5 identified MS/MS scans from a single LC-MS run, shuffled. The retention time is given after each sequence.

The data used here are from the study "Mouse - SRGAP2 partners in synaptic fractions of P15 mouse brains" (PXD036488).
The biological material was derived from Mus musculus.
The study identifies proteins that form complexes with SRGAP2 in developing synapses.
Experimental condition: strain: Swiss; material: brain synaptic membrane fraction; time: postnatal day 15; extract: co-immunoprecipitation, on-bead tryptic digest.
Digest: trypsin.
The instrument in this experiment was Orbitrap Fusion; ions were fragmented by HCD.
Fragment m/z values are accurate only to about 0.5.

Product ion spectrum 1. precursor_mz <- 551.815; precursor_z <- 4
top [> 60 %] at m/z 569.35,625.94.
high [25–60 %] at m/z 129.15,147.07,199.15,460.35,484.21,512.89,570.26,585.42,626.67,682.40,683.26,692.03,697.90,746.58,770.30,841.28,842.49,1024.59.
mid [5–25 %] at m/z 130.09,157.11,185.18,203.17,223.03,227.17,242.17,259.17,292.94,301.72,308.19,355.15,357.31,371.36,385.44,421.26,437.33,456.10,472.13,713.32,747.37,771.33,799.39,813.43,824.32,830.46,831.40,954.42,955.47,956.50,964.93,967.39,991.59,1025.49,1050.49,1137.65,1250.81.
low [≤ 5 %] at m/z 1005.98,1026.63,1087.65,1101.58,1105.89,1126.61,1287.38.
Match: LARDEQGALLLGHELQSLLK [99%]
Marked peaks:
mz,ion
129.15,y1-H2O
147.07,y1
157.11,a2
185.18,b2
242.17,y2-H2O
355.15,y3-H2O
357.31,b6 2+
421.26,b8 2+
456.10,b4
460.35,y4
484.21,y8 2+
512.89,y9 2+
569.35,y10 2+
585.42,b5
625.94,y11 2+
682.40,y12 2+
697.90,y19 3+
713.32,b6
746.58,y14 2+
770.30,b7
771.33,b7 13C
813.43,y7-NH3 or a8
824.32,b8-NH3
830.46,y7
831.40,y7 13C
841.28,b8
954.42,b9
967.39,y8
1024.59,y9
1025.49,y9 13C
1050.49,b10-NH3
1137.65,y10
1250.81,y11
tR = 77.6 min

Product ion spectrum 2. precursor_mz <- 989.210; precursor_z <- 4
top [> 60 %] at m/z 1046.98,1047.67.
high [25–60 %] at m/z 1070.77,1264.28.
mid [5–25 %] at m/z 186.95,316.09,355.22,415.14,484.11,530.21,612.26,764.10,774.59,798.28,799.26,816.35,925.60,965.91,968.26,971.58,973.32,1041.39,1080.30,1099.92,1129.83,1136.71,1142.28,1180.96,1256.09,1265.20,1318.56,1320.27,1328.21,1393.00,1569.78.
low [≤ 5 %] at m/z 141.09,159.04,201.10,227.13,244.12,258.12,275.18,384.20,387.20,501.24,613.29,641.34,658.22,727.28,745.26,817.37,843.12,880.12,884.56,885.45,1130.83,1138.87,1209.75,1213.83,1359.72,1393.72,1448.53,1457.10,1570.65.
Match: GEEVDQSAPEQEQPATVSHEEEQASTIRTSEGLEQK [99%]
Marked peaks:
mz,ion
159.04,a2
186.95,b2
258.12,y2-NH3
275.18,y2
316.09,b3
415.14,b4
530.21,b5
658.22,b6
727.28,b7-H2O
745.26,b7
816.35,b8
817.37,b8 13C
971.58,y26 3+
1046.98,y28 3+
1047.67,y9
1070.77,y29 3+
1080.30,y19 2+
1099.92,y30 3+
1129.83,y20 2+
1142.28,y31 3+
1180.96,y32 3+
1264.28,y23 2+
1328.21,y24 2+
1393.00,y25 2+
1569.78,y28 2+
tR = 35.4 min

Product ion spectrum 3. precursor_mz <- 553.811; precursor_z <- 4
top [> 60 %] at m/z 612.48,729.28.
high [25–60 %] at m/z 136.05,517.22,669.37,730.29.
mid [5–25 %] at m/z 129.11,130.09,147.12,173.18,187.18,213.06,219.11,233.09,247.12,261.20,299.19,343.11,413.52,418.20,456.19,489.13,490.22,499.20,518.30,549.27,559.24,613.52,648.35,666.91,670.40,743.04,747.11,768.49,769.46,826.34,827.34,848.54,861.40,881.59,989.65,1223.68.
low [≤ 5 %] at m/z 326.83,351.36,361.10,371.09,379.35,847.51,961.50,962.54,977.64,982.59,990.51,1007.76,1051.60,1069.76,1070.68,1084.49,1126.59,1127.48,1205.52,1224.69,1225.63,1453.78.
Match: RFNVPDPYPGSTLVGLPRVK [99%]
Marked peaks:
mz,ion
129.11,a1 or y1-H2O
136.05,imm. Y
147.12,y1
413.52,b7 2+
418.20,b3
499.20,y4 or b4-H2O
517.22,b4
518.30,b4 13C
549.27,prec-H2O 4+
612.48,y12 2+ or y5
669.37,y6
670.40,y6 13C
729.28,b6
730.29,b6 13C
768.49,y7
769.46,y7 13C
826.34,b7
827.34,b7 13C
881.59,y8
961.50,a8
982.59,y9
1069.76,y10
1070.68,y10 13C
1126.59,y11
1127.48,y11 13C
1223.68,y12
1224.69,y12 13C
tR = 59.5 min

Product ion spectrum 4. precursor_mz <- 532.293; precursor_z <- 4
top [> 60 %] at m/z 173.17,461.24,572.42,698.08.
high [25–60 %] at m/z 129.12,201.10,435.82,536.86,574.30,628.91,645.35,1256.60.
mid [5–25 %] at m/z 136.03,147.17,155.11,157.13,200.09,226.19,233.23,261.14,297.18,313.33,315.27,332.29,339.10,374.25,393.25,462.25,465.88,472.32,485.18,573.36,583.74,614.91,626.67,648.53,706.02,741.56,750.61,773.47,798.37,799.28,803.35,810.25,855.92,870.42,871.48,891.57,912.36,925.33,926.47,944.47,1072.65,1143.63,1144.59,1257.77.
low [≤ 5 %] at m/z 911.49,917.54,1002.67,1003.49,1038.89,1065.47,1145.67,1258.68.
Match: LSLHHNELQALPGAALSQAR [99%]
Marked peaks:
mz,ion
157.13,y1-H2O
173.17,a2
201.10,b2
226.19,b4 2+
374.25,y3
435.82,y9 2+
461.24,y4
462.25,y4 13C
536.86,b9 2+
572.42,b10 2+
574.30,y5
628.91,b11 2+
645.35,y6
648.53,y13 2+
706.02,b13 2+
741.56,b14 2+
773.47,y8
803.35,a7
870.42,y9
871.48,y9 13C
944.47,b8
1072.65,b9
1143.63,b10
1144.59,b10 13C
1256.60,b11
1257.77,b11 13C
tR = 42.5 min

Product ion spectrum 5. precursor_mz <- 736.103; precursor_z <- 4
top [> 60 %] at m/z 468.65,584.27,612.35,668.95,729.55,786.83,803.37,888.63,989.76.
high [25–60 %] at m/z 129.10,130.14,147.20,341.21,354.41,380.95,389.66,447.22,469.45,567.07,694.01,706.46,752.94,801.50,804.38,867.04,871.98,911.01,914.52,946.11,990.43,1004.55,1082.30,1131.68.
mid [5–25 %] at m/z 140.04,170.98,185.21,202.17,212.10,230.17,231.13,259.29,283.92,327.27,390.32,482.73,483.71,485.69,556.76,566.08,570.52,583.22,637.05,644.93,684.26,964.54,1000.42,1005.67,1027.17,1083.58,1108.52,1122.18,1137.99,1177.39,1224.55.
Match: APTRGTPPWSDGLTTDDSERPQEGKDK [99%]
Marked peaks:
mz,ion
129.10,y1-H2O
147.20,y1
341.21,b7 2+
389.66,b8 2+
390.32,y3
447.22,y4
482.73,b9 2+
584.27,b6
612.35,b12 2+
644.93,y11 2+
668.95,b13 2+
752.94,y13 2+
786.83,y21 3+
801.50,y7
803.37,y14 2+
888.63,y16 2+
946.11,y17 2+
964.54,b9
989.76,y18 2+
1082.30,y19 2+
1122.18,y20-H2O 2+
tR = 16.4 min